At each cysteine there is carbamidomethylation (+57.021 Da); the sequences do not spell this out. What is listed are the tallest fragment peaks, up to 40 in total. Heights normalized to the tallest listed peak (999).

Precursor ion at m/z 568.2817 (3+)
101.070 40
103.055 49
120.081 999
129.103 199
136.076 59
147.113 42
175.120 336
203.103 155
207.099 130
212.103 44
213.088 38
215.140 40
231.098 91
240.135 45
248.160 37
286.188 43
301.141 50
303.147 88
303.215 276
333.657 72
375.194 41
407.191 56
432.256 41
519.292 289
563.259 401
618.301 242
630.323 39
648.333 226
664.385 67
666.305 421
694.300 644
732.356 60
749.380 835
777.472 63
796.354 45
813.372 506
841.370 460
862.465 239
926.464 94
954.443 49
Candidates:
* YRENMFITESEKR - firm, 99%
Molecular formula: C73H115N21O24S; Calculated mass: 1701.8145 Da; Precursor mass error: +5.2 ppm; Intensity explained: 83%; Backbone bonds with an ion: 9 of 12; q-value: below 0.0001; Observed mass: 1701.823 Da; Order taken from the database: Y1-N4
Fragment assignments: immonium F (120.08), immonium Y (136.08), y1 (175.12), internal-TE-CO (203.10), internal-TE-H2O (213.09), internal-IT (215.14), internal-TE (231.10), y2-NH3 (286.19), b2-NH3 (303.15), y2 (303.22), y6^2 (375.19), y3 (432.26), y4 (519.29), b4 (563.26), y5-H2O (630.32), y5 (648.33), a5 (666.31), b5 (694.30), y6-NH3 (732.36), y6 (749.38), a6 (813.37), b6 (841.37), y7 (862.47)

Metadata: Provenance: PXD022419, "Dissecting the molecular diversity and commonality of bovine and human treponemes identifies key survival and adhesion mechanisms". Sample conditions: material: cell pellet. Proteins were digested with trypsin. Data acquired on Q Exactive.